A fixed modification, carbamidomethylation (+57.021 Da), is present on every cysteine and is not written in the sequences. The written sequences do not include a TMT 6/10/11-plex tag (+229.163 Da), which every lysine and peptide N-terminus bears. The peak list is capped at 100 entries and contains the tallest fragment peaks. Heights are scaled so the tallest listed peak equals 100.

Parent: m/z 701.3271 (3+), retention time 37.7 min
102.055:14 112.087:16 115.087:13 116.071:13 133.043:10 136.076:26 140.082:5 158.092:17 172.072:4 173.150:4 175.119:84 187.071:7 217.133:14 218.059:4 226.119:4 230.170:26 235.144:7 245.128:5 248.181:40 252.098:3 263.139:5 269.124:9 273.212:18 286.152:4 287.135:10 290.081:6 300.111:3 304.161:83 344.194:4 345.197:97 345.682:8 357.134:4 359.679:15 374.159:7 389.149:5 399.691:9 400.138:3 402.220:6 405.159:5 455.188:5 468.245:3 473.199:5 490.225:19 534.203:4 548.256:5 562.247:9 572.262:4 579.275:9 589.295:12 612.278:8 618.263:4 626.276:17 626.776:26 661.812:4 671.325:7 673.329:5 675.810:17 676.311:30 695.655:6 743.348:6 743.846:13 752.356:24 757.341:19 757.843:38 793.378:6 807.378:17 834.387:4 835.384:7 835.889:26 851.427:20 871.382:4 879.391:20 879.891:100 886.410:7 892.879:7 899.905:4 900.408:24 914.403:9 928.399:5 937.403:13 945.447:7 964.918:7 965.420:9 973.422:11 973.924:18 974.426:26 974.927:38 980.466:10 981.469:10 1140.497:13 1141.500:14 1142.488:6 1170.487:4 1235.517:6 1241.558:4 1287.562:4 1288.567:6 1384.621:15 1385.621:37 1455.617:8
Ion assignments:
ion	m/z
y1 +R	175.119
y2 +E	304.161
y4 +GE	490.225
y5 +V	589.295
y6 +Y	752.356
y7 +V	851.427
y8 +E	980.466
y9 +C	1140.497
y10 +F	1287.562
y11 +P	1384.621
y14^2+ +GCR	879.391
b1 +N[+0.9840]	345.197
b2 +G	402.220
b3 +C	562.247
b4^2+ +R	359.679
b8^2+	626.276
b9^2+ +V	675.810
b10^2+ +Y	757.341
b12^2+ +VG	835.384
b13^2+ +E	899.905
y1-17	158.092
y2-18	286.152
y2-17	287.135
y4-17	473.199
y5-17	572.262
b5-17^2+	399.691
b6-17	945.447
p-17^3+	695.655
int(GE)	187.071
int(PF-28)	217.133
int(GC)	218.059
int(VY-28)	235.144
int(PF)	245.128
int(VY)	263.139
int(CE)	290.081
int(GCR)	374.159
int(CEV)	389.149
int(PFC)	405.159
int(PFCE)	534.203
E immonium	102.055
R-17 immonium	112.087
C(cam) immonium	133.043
Y immonium	136.076
whole tag	230.170
b8^2+ 13C	626.776
y8 13C	981.469
y9 13C	1141.500
Call: N[+0.9840]GCRPFCEVYVGEER - confident
Modifications: deamidation on N1 | Theoretical neutral mass: 2100.9560 Da | Precursor error: +1.6 ppm | Matched intensity: 53% | Cleavages seen: 14 of 14 | Taxon: Rattus norvegicus | Measured neutral mass: 2100.959 Da | Order not fixed by the main ion series: none

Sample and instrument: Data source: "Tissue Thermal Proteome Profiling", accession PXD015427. The analysed material came from Rattus norvegicus. The protein sample was treated with trypsin for digestion. Which instrument and fragmentation? Q Exactive and HCD.